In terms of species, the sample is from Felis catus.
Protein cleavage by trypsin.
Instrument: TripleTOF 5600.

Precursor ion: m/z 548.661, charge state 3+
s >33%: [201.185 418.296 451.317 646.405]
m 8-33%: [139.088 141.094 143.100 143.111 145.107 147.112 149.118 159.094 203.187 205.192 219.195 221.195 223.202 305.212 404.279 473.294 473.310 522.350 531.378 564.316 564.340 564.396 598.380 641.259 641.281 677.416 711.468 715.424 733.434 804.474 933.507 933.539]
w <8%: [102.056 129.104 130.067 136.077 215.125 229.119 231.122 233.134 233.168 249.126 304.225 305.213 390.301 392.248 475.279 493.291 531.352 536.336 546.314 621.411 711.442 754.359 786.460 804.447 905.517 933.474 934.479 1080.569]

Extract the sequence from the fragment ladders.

The precursor ion at m/z 548.661 carries charge 3+, so its neutral mass is 1642.961 Da.

y ions read from the C-terminal end; the starting point is water plus a proton (19.018):
y1 451.317: +432.299 = K(+304.21)
y2 564.396: +113.079 = L/I
y3 711.468: +147.072 = F
Subtracting the last y ion from MH+: 932.50 = a gap (residues unknown)

In the b series, reading runs from the N-terminus and begins at a proton (1.007):
b1 418.296: +417.289 = L/I with the terminal +304.21
b2 531.378: +113.082 = L/I
b3 646.405: +115.027 = D
b4 733.434: +87.029 = S
b5 804.474: +71.040 = A
b6 933.507: +129.033 = E
Last b ion to MH+ minus water: 692.45 = a gap (residues unknown)

For the matched peptide, (+304.21)-ILDSAEFIK(+304.21), the calculated mass is 1642.976 Da. Telling L from I takes more than these masses.

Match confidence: high, 99%
Peak annotations: 451.317 -> y1, 564.396 -> y2, 711.468 -> y3, 418.296 -> b1, 531.378 -> b2, 646.405 -> b3, 733.434 -> b4, 804.474 -> b5, 933.507 -> b6, 715.424 -> b4-H2O, 786.460 -> b5-H2O, 390.301 -> a1, 905.517 -> a6, 102.056 -> E immonium, 305.212 -> cleaved tag